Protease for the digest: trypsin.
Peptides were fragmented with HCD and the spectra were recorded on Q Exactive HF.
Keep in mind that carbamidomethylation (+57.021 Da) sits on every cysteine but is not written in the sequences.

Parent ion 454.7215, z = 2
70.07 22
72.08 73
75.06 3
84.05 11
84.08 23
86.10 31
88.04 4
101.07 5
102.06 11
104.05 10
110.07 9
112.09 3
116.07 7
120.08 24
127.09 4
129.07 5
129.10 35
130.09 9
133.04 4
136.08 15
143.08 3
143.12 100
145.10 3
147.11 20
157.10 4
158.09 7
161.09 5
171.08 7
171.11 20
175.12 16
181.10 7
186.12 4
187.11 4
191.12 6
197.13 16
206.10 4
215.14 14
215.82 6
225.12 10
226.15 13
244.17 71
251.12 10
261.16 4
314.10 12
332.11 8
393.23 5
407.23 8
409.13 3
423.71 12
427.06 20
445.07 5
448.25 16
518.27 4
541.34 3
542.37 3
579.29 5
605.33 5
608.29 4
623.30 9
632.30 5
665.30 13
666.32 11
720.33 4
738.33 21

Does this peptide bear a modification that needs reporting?
Negative.

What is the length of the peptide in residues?
8 residues long.

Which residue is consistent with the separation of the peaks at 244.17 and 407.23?
gap=163.06; residue=tyrosine (Y); residue mass=163.06

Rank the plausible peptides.
AVDSEYPK
Estimated probability: 0.99

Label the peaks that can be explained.
70.07 P immonium | 72.08 V immonium | 84.05 E-H2O immonium | 84.08 K-NH3 immonium | 88.04 D immonium | 102.06 E immonium | 129.10 y1-H2O | 130.09 y1-NH3 | 136.08 Y immonium | 143.12 a2 | 147.11 y1 | 171.11 b2 | 226.15 y2-H2O | 244.17 y2 | 314.10 internal-DSE-H2O | 332.11 internal-DSE | 407.23 y3 | 518.27 y4-H2O | 623.30 y5 | 738.33 y6

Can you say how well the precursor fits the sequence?
Calculation gives m/z 454.7216, hence an error of -0.3 ppm.